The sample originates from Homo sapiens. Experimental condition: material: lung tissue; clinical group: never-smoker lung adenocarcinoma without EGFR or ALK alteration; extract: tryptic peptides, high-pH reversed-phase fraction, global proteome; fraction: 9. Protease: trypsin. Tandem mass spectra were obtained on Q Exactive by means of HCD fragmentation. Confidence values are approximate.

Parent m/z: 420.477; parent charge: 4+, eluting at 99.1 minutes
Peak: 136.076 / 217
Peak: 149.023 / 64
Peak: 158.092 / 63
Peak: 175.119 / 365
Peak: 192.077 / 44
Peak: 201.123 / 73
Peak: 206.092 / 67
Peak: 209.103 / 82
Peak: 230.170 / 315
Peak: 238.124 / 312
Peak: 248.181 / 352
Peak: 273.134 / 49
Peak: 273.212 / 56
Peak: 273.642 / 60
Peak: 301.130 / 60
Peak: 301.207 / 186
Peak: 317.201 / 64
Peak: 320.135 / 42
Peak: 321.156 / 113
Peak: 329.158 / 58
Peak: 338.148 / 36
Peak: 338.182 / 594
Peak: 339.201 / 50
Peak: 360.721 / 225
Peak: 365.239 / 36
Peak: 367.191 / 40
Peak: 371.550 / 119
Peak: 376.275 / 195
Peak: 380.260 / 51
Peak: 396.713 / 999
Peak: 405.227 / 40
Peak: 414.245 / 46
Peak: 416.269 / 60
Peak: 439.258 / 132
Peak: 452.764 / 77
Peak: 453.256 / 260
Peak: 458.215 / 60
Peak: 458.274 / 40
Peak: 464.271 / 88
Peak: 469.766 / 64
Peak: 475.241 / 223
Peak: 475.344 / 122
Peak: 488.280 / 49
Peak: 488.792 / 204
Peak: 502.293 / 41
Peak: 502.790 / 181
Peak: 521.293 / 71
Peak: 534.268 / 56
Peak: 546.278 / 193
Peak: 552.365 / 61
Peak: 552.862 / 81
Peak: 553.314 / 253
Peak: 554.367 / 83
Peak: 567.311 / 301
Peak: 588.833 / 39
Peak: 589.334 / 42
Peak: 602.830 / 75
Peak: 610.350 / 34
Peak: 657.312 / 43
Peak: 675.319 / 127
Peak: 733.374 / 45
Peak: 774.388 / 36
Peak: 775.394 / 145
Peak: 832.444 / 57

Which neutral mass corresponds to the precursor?
1677.879 Da. Working: subtract the proton mass 1.00728 from the m/z, then multiply by 4.

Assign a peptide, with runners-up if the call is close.
[TMT6plex]-AYGRDIVEAHYR
Reliability: almost certain, 99%
Alternative assignments: -

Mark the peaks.
396.713 is b5(2+); 338.182 is y2; 175.119 is y1; 230.170 is tag ion; 238.124 is y3(2+); 567.311 is b8(2+); 453.256 is b6(2+); 475.241 is y3; 136.076 is Y immonium; 546.278 is y4; 301.207 is b1; 502.790 is b7(2+); 775.394 is b5-17; 675.319 is y5; 321.156 is y2-17; 464.271 is b2; 209.103 is int AH; 602.830 is b9(2+); 521.293 is b3; 158.092 is y1-17; 301.130 is int HY; 273.642 is y4(2+); 458.215 is y3-17; 329.158 is y5-18(2+); 273.212 is a1; 339.201 is b4(2+); 273.134 is int HY-28; 657.312 is y5-18; 320.135 is int EAH-18; 338.148 is int EAH; 774.388 is y6

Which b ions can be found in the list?
b1, b2, b3, b4, b5, b6, b7, b8 and b9.

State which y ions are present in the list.
y1, y2, y3, y4, y5 and y6.

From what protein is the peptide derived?
Glutamine synthetase (GLUL, P15104), residues 170 to 181.